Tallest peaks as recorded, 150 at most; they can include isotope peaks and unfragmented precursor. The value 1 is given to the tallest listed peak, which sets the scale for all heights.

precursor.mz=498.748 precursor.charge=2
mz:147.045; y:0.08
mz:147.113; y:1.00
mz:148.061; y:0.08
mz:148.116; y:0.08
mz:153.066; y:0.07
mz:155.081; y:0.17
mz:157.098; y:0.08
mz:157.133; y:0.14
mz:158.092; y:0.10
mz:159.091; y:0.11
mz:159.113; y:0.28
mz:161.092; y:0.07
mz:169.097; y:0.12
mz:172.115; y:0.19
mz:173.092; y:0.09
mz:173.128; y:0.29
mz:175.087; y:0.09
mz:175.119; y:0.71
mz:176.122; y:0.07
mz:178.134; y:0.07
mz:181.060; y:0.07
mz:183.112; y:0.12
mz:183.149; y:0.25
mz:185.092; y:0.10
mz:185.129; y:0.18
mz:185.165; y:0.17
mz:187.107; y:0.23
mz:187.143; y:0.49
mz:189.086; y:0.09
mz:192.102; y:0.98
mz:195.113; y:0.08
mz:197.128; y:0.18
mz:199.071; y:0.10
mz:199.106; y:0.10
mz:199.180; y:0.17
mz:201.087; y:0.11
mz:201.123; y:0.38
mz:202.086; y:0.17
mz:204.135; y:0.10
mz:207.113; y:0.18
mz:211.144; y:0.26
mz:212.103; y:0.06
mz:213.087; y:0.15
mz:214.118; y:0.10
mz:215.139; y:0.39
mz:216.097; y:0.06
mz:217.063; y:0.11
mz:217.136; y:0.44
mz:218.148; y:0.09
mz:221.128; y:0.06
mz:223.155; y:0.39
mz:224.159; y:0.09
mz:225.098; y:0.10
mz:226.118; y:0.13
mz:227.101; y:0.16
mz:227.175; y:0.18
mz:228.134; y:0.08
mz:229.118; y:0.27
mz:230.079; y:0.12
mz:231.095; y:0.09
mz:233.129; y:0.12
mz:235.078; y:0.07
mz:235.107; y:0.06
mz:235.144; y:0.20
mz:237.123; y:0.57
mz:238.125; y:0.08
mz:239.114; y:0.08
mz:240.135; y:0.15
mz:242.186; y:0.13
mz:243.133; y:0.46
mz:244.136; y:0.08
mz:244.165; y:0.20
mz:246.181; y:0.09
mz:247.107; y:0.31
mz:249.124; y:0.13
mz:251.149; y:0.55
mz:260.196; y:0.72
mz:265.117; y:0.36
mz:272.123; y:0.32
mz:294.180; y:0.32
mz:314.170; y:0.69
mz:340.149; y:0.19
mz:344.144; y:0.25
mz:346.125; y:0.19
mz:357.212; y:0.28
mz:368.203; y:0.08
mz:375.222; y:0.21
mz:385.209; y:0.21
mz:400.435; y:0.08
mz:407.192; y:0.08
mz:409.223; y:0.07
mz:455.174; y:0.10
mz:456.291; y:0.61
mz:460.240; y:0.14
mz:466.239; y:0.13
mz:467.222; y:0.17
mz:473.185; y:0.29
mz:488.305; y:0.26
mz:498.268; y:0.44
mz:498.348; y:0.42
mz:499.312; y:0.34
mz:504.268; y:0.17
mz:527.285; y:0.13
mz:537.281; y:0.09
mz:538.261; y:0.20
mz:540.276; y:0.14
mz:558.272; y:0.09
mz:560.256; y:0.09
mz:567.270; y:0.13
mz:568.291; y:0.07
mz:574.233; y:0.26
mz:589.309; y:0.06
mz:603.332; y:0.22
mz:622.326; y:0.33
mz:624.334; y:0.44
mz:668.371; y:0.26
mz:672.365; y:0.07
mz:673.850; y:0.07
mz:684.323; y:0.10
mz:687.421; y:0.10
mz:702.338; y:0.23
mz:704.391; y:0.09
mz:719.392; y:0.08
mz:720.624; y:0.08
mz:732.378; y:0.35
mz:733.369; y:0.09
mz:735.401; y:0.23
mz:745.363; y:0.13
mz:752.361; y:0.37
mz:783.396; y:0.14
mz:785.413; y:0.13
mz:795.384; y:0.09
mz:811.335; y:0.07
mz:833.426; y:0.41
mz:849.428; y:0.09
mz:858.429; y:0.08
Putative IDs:
#1 YTEDLDIK - almost certain, 99%
Molecular formula: C44H69N9O17
Intensity explained: 18%
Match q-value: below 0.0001
From protein: Chromodomain-helicase-DNA-binding protein 8 (CHD8, Q9HCK8)
Organism: Homo sapiens
Assigned peaks: 147.113 -> y1, 260.196 -> y2, 237.123 -> a2, 833.426 -> y7, 265.117 -> b2, 732.378 -> y6, 247.107 -> b2-H2O, 357.212 -> y3-H2O, 488.305 -> y4, 603.332 -> y5, 375.222 -> y3, 242.186 -> y2-H2O, 238.125 -> a2 isotope, 148.116 -> y1 isotope

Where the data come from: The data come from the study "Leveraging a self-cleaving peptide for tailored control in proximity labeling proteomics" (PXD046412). The sample derives from Homo sapiens. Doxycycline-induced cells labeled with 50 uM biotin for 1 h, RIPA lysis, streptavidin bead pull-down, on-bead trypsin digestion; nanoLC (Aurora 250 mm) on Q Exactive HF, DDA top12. Sample conditions: material: cells; extract: streptavidin pull-down of biotinylated proteins. The digesting enzyme was trypsin. The experiment used Q Exactive HF as its mass spectrometer. The peak lists were processed by MaxQuant, which moves fragments of known charge to their 1+ m/z.